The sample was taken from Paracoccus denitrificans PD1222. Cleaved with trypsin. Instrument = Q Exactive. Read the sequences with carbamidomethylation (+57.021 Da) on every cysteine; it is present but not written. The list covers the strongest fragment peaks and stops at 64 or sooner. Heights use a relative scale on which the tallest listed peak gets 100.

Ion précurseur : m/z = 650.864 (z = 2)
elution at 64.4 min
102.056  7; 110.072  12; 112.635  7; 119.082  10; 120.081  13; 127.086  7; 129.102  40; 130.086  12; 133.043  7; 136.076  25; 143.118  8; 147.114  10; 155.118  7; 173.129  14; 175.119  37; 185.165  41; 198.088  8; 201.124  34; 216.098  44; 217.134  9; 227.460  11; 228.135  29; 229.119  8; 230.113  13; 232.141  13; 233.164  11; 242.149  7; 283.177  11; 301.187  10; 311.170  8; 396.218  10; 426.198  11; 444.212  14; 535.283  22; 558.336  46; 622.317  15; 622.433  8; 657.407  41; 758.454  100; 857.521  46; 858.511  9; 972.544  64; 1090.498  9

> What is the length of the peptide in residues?
Its length is 13 residues.

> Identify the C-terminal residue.
Arginine, written R.

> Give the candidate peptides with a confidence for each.
AGSLDVTVAQIAR (confidence 0.99)

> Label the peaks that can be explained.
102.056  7 ?; 110.072  12 ?; 112.635  7 ?; 119.082  10 ?; 120.081  13 ?; 127.086  7 ?; 129.102  40 ?; 130.086  12 ?; 133.043  7 ?; 136.076  25 ?; 143.118  8 ?; 147.114  10 ?; 155.118  7 ?; 173.129  14 internal-SL-CO; 175.119  37 y1; 185.165  41 ?; 198.088  8 b3-H2O; 201.124  34 internal-SL; 216.098  44 b3; 217.134  9 ?; 227.460  11 ?; 228.135  29 ?; 229.119  8 internal-LD; 230.113  13 ?; 232.141  13 ?; 233.164  11 ?; 242.149  7 internal-QI; 283.177  11 ?; 301.187  10 ?; 311.170  8 b4-H2O; 396.218  10 ?; 426.198  11 b5-H2O; 444.212  14 b5; 535.283  22 ?; 558.336  46 y5; 622.317  15 ?; 622.433  8 ?; 657.407  41 y6; 758.454  100 y7; 857.521  46 y8; 858.511  9 ?; 972.544  64 y9; 1090.498  9 ?

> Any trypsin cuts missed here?
It has none.